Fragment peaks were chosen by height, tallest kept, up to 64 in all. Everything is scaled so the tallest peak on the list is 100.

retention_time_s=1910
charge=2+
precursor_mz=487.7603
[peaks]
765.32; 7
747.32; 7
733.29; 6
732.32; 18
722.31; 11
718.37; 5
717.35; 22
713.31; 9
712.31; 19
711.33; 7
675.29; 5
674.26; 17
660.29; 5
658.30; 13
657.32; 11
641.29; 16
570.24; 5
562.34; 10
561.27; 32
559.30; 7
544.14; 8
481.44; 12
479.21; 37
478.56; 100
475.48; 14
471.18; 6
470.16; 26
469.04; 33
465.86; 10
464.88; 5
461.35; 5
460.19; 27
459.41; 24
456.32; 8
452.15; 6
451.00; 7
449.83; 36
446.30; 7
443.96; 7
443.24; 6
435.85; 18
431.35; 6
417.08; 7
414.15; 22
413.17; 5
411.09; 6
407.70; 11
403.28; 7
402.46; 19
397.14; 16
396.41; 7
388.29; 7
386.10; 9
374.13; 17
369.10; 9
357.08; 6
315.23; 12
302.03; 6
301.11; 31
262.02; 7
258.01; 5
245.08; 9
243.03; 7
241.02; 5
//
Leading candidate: C(cam)PGVFLPGK - almost certain, 99%
Mods: carbamidomethylation on C1
Molecular formula: C45H71N11O11S
Calculated mass: 973.5055 Da
Share of listed intensity explained: 32%
Backbone bonds with an ion: 5 of 8
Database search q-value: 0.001
Measured neutral mass: 973.506 Da
Termini: one end was not made by the enzyme
Order not shown by the fragments: F5-L6, P7-K9
Peak annotations:
  258.01 b2+
  301.11 y3+
  386.10 a4+
  407.70 y8++
  414.15 b4+ or y4+
  478.56 precursor-H2O++
  561.27 y5+
  562.34 y5+ isotope
  660.29 y6+
  674.26 b6+
  675.29 b6+ isotope
  717.35 y7+
  718.37 y7+ isotope

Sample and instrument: Experimental condition: run type: standard; material: synthetic tryptic peptide pool. Spectra were recorded on Orbitrap Fusion ETD using CID fragmentation. Low-resolution MS/MS; allow 0.5 m/z on fragment masses. Source: synthetic peptides.